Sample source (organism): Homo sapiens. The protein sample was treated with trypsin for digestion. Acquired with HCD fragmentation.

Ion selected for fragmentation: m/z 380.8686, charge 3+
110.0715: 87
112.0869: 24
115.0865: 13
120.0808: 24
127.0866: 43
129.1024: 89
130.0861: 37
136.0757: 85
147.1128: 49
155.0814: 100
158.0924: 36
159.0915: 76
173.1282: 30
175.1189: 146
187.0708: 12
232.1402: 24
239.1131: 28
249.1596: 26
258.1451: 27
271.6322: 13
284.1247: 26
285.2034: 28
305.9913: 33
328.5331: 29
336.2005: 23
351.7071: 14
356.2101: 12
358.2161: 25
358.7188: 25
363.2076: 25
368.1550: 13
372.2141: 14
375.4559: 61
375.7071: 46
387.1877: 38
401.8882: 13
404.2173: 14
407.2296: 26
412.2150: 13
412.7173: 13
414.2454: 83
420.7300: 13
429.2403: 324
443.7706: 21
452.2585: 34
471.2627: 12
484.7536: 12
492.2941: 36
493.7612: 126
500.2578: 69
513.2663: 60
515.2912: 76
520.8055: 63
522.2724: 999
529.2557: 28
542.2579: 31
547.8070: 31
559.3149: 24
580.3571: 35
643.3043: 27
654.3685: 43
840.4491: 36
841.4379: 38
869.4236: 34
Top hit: PGEWRTPAAR
Posterior probability: 0.99
Mods: none
Chemical formula: C50H77N17O14
Monoisotopic mass: 1139.5836 Da
Intensity explained: 61%
Cleavages seen: 7 of 9
Protein: Proline and serine-rich protein 2 (PROSER2, Q86WR7)
Protein's organism: Homo sapiens
Observed mass: 1139.584 Da
Residues whose order the peaks leave open: P7-A9
Fragment matches: 112.0869 imm(R-NH3), 127.0866 a2, 155.0814 b2, 158.0924 y1-NH3, 159.0915 imm(W), 175.1189 y1, 187.0708 internal-GE, 284.1247 b3, 336.2005 y6++, 414.2454 y4, 420.7300 y7-NH3++, 429.2403 y7++, 484.7536 y8-H2O++, 493.7612 y8++, 513.2663 y9-H2O++, 515.2912 y5, 522.2724 y9++, 654.3685 y6-NH3, 840.4491 y7-NH3